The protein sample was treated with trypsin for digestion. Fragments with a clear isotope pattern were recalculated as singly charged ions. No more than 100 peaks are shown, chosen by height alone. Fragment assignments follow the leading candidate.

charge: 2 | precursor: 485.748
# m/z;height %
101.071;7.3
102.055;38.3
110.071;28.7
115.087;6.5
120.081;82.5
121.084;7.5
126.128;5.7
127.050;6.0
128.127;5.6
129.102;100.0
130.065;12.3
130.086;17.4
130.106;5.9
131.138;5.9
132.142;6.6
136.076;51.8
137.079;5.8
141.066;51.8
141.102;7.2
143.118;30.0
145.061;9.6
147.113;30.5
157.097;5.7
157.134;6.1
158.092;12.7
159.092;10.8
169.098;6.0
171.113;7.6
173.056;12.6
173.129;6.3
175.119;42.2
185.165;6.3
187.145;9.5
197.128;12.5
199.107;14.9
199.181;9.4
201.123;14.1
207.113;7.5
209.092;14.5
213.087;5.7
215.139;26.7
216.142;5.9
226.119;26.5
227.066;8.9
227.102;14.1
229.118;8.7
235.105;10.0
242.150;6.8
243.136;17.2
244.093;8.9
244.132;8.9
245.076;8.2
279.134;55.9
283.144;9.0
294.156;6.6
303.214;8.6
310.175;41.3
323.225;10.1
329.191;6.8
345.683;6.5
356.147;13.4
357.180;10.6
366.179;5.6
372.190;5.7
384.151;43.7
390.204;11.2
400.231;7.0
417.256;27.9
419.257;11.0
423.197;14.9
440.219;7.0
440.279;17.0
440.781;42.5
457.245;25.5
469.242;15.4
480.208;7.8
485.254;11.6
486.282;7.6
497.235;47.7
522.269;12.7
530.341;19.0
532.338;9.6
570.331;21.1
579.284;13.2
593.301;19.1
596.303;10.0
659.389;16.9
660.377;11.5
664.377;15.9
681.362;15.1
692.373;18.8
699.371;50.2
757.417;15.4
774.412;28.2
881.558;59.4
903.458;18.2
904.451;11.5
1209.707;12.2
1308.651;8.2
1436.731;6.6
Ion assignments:
  147.113 y1 +K
  310.175 y2 +Y
  457.245 y3 +F
  570.331 y4 +L
  699.371 y5 +E
  173.056 b2 +DG
  129.102 y1-18
  130.086 y1-17
  440.219 y3-17
  681.362 y5-18
  145.061 a2
  244.132 a3
  372.190 int ELF-18
  390.204 int ELF
  102.055 immonium E
  120.081 immonium F
  136.076 immonium Y
  121.084 immonium F M+1
  130.106 y1-18 M+1
  137.079 immonium Y M+1
Sequences that fit: {"DGVELFYK": "50%", "DGVEIFYK": "50%"}
Precursor neutral mass: 969.481 Da